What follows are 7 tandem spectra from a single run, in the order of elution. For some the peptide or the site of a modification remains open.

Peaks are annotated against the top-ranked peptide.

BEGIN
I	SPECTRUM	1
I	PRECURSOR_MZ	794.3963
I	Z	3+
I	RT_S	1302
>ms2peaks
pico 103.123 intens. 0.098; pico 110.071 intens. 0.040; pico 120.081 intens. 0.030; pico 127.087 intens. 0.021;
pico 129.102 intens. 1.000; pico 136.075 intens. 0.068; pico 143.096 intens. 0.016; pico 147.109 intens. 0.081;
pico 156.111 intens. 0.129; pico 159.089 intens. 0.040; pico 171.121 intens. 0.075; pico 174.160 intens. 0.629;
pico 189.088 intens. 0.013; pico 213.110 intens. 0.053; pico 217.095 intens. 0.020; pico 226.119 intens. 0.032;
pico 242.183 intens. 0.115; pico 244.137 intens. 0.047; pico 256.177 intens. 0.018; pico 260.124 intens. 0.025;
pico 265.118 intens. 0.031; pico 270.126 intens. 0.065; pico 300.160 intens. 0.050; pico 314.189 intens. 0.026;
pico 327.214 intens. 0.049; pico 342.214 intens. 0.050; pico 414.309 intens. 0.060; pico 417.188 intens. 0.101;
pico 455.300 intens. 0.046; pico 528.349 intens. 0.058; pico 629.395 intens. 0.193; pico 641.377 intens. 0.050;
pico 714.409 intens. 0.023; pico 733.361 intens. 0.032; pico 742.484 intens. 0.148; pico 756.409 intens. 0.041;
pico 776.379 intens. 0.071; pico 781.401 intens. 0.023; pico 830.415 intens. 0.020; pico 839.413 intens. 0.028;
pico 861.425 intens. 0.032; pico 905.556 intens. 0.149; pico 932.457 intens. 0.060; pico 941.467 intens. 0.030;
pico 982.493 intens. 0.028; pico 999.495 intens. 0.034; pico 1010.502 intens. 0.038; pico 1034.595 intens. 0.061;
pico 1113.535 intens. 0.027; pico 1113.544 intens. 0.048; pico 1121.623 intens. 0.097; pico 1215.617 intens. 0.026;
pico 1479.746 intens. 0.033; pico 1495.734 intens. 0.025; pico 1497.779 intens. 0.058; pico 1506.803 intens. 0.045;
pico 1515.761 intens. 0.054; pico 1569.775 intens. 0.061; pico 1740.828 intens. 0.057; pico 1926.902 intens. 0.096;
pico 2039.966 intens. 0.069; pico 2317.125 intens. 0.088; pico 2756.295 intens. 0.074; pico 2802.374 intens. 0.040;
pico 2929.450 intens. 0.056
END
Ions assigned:
129.102,y1-H2O
629.395,y5
905.556,y7
742.484,y6
1121.623,y9
1926.902,y15
2039.966,y16
136.075,imm(Y)
1034.595,y8
414.309,y3
528.349,y4
1740.828,y14
342.214,b3
641.377,b5
455.300,b4
756.409,b6
999.495,b8
226.119,b2-NH3
1113.535,b9
Best match: KNVLWDENNM[Oxidation]SEYLTNPK[Trimethyl]K [fairly confident]
Molecular formula: C105H165N27O34S
Error: -2.6 ppm
Explained intensity: 46%
Bond coverage: 13 of 18

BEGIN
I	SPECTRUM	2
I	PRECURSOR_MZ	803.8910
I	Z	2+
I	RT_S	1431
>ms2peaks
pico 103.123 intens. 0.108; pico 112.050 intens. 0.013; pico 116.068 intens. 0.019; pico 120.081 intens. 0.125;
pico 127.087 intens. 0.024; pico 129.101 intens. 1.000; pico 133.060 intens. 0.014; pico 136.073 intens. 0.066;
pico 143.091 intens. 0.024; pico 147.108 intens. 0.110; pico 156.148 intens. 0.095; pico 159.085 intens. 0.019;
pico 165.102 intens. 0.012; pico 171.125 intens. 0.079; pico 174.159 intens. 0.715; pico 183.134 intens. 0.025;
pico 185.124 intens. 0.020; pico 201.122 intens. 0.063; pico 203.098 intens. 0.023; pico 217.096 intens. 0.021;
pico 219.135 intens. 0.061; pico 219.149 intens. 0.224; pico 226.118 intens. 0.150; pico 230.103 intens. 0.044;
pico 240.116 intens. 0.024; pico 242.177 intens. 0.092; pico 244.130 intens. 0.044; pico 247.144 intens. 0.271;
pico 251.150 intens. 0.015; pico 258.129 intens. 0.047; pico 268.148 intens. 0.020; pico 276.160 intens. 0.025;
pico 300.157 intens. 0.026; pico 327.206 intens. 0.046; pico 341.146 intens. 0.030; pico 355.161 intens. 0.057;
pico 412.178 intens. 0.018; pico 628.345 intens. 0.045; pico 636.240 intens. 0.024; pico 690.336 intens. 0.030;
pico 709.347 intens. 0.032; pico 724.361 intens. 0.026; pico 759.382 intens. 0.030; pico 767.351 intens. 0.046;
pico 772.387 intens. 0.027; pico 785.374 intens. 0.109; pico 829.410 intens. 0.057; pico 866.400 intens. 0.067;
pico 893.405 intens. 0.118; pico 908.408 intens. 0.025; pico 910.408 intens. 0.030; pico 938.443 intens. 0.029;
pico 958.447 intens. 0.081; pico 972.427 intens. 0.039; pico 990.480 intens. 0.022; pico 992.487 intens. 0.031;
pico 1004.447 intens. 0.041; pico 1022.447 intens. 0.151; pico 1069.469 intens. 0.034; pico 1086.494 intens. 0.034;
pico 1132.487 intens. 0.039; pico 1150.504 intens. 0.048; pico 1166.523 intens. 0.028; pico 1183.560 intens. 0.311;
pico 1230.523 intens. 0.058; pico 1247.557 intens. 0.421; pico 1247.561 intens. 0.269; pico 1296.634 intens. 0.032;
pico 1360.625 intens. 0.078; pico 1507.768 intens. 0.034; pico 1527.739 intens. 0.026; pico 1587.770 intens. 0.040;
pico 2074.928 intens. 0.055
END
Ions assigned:
129.101,y1-H2O
1247.557,y11
1183.560,y11-CH4SO
247.144,b2
219.149,a2
1022.447,y9
120.081,imm(F)
893.405,y8
958.447,y9-CH4SO
1230.523,y11-NH3
355.161,internal PQE
829.410,y8-CH4SO
1150.504,y10
1132.487,y10-H2O
1086.494,b10-H2O
1296.634,y12-CH4SO
772.387,y7-CH4SO
Best match: FVLPQEGGM[Oxidation]EQVEK [fairly confident]
Molecular formula: C70H111N17O24S
Error: -2.1 ppm
Explained intensity: 48%
Bond coverage: 5 of 13

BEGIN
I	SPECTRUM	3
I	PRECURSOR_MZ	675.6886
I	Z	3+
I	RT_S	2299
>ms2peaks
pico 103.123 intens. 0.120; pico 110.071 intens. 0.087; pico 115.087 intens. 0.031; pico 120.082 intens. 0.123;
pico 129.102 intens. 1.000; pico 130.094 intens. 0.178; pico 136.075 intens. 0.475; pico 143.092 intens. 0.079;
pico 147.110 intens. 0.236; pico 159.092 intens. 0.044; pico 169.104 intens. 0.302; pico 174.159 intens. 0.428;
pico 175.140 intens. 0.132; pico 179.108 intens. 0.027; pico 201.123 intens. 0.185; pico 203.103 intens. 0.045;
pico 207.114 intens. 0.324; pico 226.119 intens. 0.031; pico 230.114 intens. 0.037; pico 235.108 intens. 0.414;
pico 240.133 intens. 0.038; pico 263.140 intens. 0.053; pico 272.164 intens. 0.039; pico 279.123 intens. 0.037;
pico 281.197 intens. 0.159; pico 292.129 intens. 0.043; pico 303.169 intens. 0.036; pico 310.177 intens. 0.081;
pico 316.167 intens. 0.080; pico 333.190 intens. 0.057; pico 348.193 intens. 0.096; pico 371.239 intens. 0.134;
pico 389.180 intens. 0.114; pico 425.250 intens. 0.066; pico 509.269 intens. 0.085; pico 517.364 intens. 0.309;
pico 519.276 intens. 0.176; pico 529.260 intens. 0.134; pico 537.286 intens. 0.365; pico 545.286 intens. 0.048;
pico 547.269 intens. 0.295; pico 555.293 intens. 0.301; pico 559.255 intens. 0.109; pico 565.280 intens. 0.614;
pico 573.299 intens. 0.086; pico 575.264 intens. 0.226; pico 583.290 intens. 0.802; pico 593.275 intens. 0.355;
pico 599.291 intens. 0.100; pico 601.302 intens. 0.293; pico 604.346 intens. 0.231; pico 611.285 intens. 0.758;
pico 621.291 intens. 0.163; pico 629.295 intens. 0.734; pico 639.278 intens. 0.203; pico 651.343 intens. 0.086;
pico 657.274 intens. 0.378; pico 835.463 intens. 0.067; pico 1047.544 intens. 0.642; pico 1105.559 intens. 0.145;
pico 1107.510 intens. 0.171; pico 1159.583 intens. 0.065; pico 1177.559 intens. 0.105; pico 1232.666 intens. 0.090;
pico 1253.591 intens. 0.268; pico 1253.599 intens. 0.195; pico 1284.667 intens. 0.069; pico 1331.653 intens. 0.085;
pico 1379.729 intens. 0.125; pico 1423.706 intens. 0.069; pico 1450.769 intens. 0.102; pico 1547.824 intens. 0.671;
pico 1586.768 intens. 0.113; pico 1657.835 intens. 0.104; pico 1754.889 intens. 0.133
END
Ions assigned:
129.102,y1-H2O
1547.824,y15
1047.544,y10
136.075,imm(Y)
235.108,b2
207.114,a2
1379.729,y13
120.082,imm(F)
1450.769,y14
348.193,b3
1232.666,y12
651.343,y6
509.269,y4
310.177,y2
316.167,internal PAF
1284.667,b12-H2O
835.463,y8
333.190,internal FGK
Best match: YALEPAFGKPDLAAAQAYK at M+1 [confident]
Molecular formula: C95H142N22O27
Explained intensity: 30%
Bond coverage: 11 of 18

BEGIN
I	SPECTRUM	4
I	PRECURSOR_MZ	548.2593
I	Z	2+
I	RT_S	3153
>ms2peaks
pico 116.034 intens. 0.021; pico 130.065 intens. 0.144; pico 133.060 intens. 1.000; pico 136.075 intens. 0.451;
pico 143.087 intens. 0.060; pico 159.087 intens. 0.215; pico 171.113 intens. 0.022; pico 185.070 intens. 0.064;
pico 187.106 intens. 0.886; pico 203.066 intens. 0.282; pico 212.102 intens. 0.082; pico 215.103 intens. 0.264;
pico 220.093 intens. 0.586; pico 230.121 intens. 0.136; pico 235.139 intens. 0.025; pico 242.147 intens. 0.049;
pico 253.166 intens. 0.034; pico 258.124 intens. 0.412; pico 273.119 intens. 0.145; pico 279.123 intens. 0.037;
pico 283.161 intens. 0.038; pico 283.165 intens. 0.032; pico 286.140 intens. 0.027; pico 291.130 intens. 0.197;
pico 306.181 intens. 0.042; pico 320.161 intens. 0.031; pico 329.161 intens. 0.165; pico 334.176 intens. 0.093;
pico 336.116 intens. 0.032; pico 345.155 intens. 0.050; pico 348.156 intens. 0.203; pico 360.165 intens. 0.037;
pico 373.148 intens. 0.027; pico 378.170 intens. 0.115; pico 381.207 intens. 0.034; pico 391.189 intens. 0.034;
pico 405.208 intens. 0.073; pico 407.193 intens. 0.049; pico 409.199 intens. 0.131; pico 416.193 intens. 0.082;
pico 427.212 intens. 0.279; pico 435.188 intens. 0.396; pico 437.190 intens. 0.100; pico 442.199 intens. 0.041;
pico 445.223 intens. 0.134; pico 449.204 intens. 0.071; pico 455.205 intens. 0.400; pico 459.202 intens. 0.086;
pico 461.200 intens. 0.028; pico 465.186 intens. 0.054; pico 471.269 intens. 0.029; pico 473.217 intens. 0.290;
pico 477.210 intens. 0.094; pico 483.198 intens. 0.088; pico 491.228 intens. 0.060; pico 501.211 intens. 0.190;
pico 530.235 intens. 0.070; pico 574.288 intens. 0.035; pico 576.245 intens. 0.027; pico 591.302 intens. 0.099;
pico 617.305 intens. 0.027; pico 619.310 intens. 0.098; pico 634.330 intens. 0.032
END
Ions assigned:
133.060,y1
187.106,a2
220.093,y2
136.075,imm(Y)
258.124,internal AW
435.188,b4
203.066,y2-NH3
215.103,b2
291.130,y3
329.161,internal AWA
273.119,y3-H2O
378.170,b3
619.310,b6
477.210,y4
334.176,internal YGI
459.202,y4-H2O
416.193,internal AWAS
530.235,y5-H2O
345.155,internal WAS
407.193,a4
320.161,internal VYG
171.113,internal GI
116.034,y1-NH3
Best match: DVYGIAWASN [confident]
Molecular formula: C50H70N12O16
Error: +0.7 ppm
Explained intensity: 61%
Bond coverage: 7 of 9

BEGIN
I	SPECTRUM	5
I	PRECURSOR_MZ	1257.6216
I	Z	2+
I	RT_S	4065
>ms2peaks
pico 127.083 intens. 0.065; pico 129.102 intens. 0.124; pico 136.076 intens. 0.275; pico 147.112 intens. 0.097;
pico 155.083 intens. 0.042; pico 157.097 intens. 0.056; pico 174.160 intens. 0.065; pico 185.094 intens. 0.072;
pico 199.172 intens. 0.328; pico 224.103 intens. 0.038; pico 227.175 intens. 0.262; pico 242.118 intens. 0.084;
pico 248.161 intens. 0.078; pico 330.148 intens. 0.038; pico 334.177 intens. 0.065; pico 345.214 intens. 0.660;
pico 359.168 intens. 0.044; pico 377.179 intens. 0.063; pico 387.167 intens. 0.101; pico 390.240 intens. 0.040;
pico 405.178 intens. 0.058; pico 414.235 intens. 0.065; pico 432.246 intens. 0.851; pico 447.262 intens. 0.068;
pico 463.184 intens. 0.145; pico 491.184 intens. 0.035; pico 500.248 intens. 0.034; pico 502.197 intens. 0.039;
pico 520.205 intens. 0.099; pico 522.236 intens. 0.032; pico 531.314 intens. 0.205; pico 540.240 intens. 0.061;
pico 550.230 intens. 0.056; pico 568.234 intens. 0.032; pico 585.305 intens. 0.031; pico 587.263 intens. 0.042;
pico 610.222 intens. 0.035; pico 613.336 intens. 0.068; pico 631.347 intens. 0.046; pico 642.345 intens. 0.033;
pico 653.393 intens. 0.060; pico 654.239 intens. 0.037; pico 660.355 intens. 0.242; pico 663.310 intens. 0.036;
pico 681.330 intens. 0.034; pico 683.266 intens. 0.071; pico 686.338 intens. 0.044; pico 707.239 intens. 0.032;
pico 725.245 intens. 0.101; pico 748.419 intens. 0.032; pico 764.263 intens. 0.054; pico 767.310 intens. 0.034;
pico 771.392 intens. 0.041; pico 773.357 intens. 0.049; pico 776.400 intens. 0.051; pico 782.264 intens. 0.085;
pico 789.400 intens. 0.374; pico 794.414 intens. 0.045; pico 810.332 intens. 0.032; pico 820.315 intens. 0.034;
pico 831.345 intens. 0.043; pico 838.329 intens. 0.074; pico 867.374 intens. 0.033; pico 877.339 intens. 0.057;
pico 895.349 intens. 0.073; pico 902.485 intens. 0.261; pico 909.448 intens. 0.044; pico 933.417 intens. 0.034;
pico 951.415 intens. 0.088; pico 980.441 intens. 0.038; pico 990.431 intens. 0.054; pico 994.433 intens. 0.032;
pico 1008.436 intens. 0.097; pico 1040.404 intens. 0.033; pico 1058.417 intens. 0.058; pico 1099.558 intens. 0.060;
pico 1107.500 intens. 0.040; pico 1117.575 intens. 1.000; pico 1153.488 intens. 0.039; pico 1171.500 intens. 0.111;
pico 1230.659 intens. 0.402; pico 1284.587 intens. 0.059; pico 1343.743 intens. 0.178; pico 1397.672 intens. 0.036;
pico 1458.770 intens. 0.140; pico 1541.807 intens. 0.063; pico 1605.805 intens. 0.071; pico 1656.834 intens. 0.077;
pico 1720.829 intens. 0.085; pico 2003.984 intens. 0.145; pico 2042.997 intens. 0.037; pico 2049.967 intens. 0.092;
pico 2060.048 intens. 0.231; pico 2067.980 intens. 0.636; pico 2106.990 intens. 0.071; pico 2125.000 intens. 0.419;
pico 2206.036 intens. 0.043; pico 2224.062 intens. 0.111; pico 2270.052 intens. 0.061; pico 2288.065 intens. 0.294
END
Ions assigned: -
Best match: no peptide assigned

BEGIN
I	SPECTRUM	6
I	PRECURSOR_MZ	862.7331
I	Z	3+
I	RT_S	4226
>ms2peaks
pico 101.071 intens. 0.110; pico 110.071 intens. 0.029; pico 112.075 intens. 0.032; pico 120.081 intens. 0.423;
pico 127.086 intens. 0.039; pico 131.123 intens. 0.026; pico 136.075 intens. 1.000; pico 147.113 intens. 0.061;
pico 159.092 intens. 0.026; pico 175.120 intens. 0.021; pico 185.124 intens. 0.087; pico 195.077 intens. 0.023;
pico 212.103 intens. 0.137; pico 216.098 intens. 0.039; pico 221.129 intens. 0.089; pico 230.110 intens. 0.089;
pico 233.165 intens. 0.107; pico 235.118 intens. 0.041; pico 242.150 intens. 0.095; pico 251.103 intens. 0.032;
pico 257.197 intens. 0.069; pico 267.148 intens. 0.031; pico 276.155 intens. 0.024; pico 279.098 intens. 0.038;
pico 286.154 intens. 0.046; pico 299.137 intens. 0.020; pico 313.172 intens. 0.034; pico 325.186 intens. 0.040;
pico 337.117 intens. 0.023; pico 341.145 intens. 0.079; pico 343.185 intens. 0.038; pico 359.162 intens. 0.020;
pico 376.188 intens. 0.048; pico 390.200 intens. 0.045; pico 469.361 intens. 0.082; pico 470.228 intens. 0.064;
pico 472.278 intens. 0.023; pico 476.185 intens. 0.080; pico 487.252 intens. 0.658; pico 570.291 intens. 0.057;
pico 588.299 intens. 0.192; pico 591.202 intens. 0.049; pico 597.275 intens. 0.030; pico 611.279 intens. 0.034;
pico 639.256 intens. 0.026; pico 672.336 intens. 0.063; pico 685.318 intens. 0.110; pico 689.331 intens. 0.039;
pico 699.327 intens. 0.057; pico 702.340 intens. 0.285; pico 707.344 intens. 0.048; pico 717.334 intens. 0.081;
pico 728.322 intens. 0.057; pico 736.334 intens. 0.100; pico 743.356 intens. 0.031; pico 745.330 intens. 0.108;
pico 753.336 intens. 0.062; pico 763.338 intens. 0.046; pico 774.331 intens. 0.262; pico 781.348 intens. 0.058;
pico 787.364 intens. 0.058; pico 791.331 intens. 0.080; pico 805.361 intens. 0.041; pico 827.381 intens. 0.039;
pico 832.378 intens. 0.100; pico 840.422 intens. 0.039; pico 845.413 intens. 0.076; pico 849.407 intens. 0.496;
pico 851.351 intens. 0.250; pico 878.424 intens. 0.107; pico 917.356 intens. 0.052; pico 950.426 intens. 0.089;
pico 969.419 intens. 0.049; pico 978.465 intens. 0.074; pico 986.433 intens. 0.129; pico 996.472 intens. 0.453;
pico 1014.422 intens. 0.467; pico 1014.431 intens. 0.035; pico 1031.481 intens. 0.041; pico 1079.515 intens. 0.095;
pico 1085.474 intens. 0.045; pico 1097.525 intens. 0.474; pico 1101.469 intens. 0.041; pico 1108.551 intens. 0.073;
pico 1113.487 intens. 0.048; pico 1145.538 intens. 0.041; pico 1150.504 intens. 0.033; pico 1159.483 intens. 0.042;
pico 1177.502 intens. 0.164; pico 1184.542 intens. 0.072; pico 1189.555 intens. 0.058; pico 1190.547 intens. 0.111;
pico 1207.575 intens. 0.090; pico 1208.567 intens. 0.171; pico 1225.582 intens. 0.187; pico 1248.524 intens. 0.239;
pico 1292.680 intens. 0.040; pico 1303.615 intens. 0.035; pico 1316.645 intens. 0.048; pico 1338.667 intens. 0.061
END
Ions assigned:
136.075,imm(Y)
487.252,y4
849.407,y7
1097.525,y9
1014.422,b8
996.472,y8
120.081,imm(F)
702.340,y6
851.351,b7
1248.524,b10
588.299,y5
1225.582,y10
1208.567,y10-NH3
212.103,internal PN
986.433,a8
685.318,y6-NH3
101.071,imm(Q)
745.330,b12^2
233.165,a2
736.334,b6
832.378,y7-NH3
242.150,internal LQ
1079.515,y9-H2O
1207.575,y10-H2O
950.426,b8-CH4SO
341.145,internal PNE
978.465,y8-H2O
470.228,y4-NH3
672.336,b6-CH4SO
147.113,y1
1338.667,y11
787.364,b7-CH4SO
570.291,y5-H2O
376.188,b3
1113.487,b9-CH4SO
390.200,y3
1159.483,b9-H2O
216.098,internal NT
279.098,internal DY
251.103,internal DY-CO
276.155,y2
Best match: FLDM[Oxidation]GK[Formyl]DYYALQTFFNTPNEK [fairly confident]
Molecular formula: C119H168N26O37S
Error: -0.4 ppm
Explained intensity: 70%
Bond coverage: 15 of 20

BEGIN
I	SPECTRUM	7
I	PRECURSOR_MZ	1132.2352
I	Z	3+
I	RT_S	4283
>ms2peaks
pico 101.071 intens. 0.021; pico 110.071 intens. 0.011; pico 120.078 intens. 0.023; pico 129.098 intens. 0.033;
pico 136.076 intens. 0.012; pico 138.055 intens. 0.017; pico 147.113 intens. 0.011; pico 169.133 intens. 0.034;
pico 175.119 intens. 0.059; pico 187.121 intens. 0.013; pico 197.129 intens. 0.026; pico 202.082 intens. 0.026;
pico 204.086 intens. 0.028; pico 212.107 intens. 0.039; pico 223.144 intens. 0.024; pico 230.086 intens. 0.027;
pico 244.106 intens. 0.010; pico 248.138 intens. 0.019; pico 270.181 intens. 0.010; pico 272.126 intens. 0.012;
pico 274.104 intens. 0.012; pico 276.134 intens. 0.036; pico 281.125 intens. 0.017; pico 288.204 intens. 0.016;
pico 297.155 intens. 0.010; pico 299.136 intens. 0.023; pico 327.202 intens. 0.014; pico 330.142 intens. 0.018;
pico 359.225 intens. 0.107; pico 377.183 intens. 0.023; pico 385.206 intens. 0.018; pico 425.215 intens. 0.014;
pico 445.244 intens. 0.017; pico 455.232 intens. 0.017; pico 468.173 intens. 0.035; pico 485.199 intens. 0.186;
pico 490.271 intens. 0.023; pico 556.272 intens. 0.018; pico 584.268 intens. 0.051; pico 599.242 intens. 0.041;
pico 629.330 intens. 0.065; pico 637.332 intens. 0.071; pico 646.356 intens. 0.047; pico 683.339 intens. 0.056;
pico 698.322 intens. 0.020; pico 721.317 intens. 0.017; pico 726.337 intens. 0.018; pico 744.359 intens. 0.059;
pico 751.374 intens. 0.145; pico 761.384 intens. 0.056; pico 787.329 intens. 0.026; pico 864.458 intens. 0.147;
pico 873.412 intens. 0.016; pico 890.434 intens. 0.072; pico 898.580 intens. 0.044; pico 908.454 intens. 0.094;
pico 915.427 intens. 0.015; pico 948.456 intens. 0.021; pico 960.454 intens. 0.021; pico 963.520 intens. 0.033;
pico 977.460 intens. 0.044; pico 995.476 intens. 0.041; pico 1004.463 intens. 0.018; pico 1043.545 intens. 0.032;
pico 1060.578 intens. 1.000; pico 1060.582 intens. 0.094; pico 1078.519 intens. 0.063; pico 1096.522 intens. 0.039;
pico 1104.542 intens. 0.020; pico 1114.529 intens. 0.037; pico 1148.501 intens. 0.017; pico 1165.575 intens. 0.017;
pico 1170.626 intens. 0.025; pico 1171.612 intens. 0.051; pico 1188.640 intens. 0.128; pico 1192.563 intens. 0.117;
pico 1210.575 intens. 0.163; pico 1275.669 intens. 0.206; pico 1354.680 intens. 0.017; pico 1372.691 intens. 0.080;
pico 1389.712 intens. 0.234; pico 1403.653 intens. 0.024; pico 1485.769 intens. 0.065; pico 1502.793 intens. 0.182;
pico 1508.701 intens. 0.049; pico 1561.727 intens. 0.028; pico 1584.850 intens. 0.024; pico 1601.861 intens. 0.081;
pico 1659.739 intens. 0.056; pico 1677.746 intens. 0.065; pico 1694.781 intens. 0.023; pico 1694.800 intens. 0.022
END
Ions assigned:
1060.578,y9
1389.712,y12
1275.669,y11
485.199,internal PNSAD
1502.793,y13
1210.575,b10
864.458,y7
751.374,y6
1188.640,y10
1192.563,b10-H2O
908.454,b7
1601.861,y14
1372.691,y12-NH3
890.434,b7-H2O
637.332,y5
1677.746,b15-NH3
1485.769,y13-NH3
629.330,b5-NH3
1078.519,b9-H2O
175.119,y1
744.359,b6-NH3
761.384,b6
1171.612,y10-NH3
584.268,internal PNSADV
1508.701,b13
646.356,b5
995.476,b8
1096.522,b9
276.134,b2
169.133,internal PV-CO
963.520,y8
1043.545,y9-NH3
1561.727,b14-H2O
197.129,internal PV
202.082,internal NS
1170.626,y10-H2O
1403.653,b12-H2O
1584.850,y14-NH3
377.183,b3
1694.781,b15
490.271,b4
299.136,internal PNS
101.071,a1
248.138,a2
330.142,internal NSQ
385.206,internal LK[Formyl]D
281.125,internal PNS-H2O
288.204,y2
327.202,internal VLN
136.076,imm(Y)
274.104,internal SAD
272.126,internal K[Formyl]D
270.181,internal LK[Formyl]
Best match: QFTLK[Formyl]DFSTNPNSADVVLNSQPVLNYDALR [fairly confident]
Molecular formula: C150H232N40O50
Error: -0.1 ppm
Explained intensity: 79%
Bond coverage: 23 of 29

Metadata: Enzyme: trypsin.